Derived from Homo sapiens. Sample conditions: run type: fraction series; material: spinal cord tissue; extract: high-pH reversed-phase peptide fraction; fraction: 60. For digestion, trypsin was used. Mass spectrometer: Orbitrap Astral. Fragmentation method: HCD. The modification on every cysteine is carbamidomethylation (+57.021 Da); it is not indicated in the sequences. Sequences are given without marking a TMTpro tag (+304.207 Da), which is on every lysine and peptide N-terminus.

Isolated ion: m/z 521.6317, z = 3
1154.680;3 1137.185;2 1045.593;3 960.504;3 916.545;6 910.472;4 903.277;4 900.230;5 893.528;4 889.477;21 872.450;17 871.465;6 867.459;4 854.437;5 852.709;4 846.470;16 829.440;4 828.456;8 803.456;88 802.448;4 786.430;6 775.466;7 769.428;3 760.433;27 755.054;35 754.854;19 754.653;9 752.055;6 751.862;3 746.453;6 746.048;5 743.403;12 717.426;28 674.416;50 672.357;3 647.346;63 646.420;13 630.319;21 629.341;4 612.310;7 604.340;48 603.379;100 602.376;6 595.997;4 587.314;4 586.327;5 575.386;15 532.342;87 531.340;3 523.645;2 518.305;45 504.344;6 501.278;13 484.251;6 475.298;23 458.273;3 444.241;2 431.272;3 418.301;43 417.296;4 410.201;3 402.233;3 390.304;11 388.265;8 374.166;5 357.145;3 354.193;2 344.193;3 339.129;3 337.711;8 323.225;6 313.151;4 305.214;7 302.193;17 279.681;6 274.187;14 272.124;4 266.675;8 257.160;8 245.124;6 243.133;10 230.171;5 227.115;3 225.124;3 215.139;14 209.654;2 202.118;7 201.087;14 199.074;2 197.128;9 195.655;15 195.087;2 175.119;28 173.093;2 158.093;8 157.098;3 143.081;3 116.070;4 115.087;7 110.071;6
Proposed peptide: INAAEIESR[Deamidated]VR (90%)
Monoisotopic mass: 1561.8749 Da
Backbone bonds with an ion: 10 of 10
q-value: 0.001
Source protein: Tyrosine-protein phosphatase non-receptor type 11 (PTPN11, Q06124)
Residues: 221-231
What each peak is: {"internal-AA-CO": 115.087, "internal-AA": 143.081, "y1-NH3+": 158.093, "internal-AE-CO": 173.093, "y1+": 175.119, "internal-AE": 201.087, "internal-EI-CO": 215.139, "internal-EI-H2O": 225.124, "internal-SR[Deamidated]-H2O": 227.115, "internal-EI": 243.133, "internal-SR[Deamidated]": 245.124, "y2-NH3+": 257.160, "internal-AAE": 272.124, "y2+": 274.187, "tag ion": 305.214, "internal-SR[Deamidated]V": 344.193, "internal-ESR[Deamidated]": 374.166, "a1+": 390.304, "b1+": 418.301, "y3+": 431.272, "y4-NH3+": 501.278, "a2+": 504.344, "y4+": 518.305, "b2+": 532.342, "a3+": 575.386, "b3+": 603.379, "y5-H2O+": 629.341, "y5-NH3+": 630.319, "a4+": 646.420, "y5+": 647.346, "b4+": 674.416, "y6-NH3+": 743.403, "y6+": 760.433, "a5+": 775.466, "b5-NH3+": 786.430, "b5+": 803.456, "y7-H2O+": 871.465, "y7-NH3+": 872.450, "y7+": 889.477, "b6+": 916.545, "y8+": 960.504, "b7+": 1045.593}